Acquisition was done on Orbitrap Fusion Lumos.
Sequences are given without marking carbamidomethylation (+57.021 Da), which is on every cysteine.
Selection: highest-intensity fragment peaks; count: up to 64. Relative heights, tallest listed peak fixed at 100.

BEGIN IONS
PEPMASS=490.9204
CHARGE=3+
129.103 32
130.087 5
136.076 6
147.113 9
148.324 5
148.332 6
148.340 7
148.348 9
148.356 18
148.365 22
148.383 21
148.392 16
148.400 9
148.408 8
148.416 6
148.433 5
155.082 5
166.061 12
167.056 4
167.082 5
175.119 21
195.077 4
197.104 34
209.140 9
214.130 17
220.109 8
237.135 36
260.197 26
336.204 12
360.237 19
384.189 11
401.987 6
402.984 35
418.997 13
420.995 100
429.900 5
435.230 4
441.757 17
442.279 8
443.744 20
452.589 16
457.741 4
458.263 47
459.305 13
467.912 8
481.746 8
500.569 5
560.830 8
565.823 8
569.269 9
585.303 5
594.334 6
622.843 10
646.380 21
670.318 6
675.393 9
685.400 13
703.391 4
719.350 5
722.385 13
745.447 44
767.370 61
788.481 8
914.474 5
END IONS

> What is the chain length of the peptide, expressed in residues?
Number of residues: 14.

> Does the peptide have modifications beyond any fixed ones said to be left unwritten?
Yes, this peptide has phosphorylation on S9.

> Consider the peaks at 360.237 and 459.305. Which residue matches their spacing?
A difference of 99.068 is observed; it matches valine (V), residue mass 99.068.

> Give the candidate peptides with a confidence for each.
#1 KGGPGSTLS(ph)FVGKR [98%]

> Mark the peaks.
175.119 (y(1)), 360.237 (y(3)), 442.279 (y(4)-NH3), 457.741 (b(10)-H3PO4^2+), 458.263 (p-H3PO4^3+), 459.305 (y(4)), 565.823 (y(11)-H3PO4^2+), 585.303 (b(7)), 594.334 (y(12)-H3PO4^2+), 622.843 (y(13)-H3PO4^2+), 675.393 (y(6)-H3PO4), 788.481 (y(7)-H3PO4), 914.474 (b(10)-H3PO4)

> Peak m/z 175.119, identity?
The peak at m/z 175.119 is assigned to y(1), which represents the last residue (R), charge 1+.